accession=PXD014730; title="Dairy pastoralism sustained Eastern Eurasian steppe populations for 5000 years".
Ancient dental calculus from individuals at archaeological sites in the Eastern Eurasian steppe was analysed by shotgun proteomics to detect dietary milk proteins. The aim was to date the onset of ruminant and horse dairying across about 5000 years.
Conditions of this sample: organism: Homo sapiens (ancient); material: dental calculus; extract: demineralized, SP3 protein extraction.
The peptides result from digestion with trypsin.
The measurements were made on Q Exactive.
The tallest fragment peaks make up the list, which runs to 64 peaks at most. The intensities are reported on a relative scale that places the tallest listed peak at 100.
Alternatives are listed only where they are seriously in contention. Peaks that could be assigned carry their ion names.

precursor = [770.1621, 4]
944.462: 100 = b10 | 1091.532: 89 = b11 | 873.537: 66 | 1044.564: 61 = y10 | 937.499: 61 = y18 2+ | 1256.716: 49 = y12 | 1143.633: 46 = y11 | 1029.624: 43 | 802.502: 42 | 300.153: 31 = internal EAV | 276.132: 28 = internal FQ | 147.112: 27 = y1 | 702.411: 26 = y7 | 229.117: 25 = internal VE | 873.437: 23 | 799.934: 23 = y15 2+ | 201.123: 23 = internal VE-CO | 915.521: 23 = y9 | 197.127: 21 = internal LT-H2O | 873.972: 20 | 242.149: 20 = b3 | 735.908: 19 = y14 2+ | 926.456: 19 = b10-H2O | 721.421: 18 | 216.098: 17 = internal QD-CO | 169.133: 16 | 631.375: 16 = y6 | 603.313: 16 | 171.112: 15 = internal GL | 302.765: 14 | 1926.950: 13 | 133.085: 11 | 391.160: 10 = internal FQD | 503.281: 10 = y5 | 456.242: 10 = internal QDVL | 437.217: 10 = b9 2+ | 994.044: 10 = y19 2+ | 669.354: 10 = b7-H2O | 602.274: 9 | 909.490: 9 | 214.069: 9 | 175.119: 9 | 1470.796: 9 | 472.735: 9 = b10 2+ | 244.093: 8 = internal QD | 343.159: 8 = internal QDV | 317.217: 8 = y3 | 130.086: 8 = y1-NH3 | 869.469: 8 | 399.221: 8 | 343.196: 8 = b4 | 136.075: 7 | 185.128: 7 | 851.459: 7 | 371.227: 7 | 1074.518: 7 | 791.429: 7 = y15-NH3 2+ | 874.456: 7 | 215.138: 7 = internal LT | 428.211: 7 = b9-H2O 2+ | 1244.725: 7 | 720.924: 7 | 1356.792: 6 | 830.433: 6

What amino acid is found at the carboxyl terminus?
Lysine (K).

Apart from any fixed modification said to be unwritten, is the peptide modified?
None.

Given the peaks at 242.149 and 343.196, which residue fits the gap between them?
It works out to 101.047, which fits threonine (T) (residue mass 101.048).

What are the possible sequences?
{"AGLTKTDADAFLGAFQDVLVENVAKGEAVK": 0.99}

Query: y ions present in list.
y1, y3, y5, y6, y7, y9, y10, y11, y12, y14, y15, y18 and y19.

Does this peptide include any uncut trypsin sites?
The number of missed sites is 2: after K5 and K25.

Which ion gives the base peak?
The peak at m/z 944.462 comes from b10, that is, the first 10 residues (AGLTKTDADA), charge 1+.